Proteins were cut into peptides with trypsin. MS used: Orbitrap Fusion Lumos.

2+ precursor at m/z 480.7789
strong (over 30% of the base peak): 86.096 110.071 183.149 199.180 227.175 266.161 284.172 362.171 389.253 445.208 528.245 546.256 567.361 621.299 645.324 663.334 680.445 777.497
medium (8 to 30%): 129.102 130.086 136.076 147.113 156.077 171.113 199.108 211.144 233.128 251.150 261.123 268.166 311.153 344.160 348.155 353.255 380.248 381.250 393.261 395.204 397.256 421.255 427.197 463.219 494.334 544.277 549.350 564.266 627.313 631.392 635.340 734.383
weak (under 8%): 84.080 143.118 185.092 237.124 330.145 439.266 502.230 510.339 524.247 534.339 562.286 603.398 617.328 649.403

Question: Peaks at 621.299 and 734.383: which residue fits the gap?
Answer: Delta = 113.084; match: leucine or isoleucine (L/I) (residue mass 113.084).

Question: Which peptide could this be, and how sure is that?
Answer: LLLPEYGR
Match confidence: almost certain, 98%

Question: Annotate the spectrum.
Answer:
86.096 Imm-L/I
136.076 Imm-Y
199.180 a_2
227.175 b_2
311.153 y_5 2+
395.204 y_3
524.247 y_4
621.299 y_5
734.383 y_6
Apparently also in the isolation window: TPYTTVPLGIIHK (3+, m/z 480.61): y_1 147.113, b_2 199.108, y_2 284.172, b_3 362.171, y_3 397.256, b_4 463.219, y_4 510.339, b_5 564.266, y_5 567.361, b_6 663.334, y_6 680.445, y_7 777.497